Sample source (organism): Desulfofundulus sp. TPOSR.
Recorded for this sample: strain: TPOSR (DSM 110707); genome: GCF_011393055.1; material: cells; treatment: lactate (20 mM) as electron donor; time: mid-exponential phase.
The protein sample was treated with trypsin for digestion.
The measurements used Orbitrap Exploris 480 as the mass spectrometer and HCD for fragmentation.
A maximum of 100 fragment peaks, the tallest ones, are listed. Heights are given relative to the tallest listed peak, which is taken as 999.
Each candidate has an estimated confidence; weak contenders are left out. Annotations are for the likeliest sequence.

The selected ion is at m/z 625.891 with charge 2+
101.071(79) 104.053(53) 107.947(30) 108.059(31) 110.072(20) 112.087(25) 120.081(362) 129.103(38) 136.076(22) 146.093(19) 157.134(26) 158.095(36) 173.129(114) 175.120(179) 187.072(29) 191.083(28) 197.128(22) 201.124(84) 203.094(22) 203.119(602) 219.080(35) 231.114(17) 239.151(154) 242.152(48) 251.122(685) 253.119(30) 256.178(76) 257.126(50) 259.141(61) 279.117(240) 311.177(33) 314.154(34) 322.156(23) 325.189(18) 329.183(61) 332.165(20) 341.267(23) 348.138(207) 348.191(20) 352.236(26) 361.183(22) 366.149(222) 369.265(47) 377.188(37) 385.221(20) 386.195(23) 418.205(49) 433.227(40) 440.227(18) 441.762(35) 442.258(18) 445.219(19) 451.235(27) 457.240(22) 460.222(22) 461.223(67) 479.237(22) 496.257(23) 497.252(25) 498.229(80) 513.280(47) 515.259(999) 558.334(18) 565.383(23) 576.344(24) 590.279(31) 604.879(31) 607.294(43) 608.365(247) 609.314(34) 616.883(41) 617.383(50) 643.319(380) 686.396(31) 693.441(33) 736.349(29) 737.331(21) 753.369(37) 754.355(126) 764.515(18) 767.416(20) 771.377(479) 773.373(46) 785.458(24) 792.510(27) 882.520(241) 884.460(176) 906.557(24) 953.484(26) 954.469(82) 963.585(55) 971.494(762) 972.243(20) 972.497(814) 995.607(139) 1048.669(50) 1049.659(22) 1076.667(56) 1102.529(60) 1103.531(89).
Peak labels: y1 at 175.12; y6 at 558.33; y7 at 686.40; y8 at 785.46; y9 at 882.52; y9²⁺ at 441.76; y10 at 995.61; b2 at 256.18; b3 at 369.27; b5 at 565.38; b6 at 693.44; b7 at 792.51; b9 at 906.56; b10 at 963.59; b11 at 1076.67; y1-NH3 at 158.10; y4-NH3 at 385.22; b2-NH3 at 239.15; b3-NH3 at 352.24; a3 at 341.27; a7 at 764.52; a11 at 1048.67; precursor-H2O²⁺ at 616.88; precursor-NH3²⁺ at 617.38; imm Q at 101.07; imm R-NH3 at 112.09
Assignment: VRIPVQVGGGIR (0.90)
Mods: none
Theoretical neutral mass: 1249.7619 Da
Explained intensity: 15%
Neutral mass: 1249.767 Da
Peptide ends: one end was not made by the enzyme
Residues the ladder does not order: V1-R2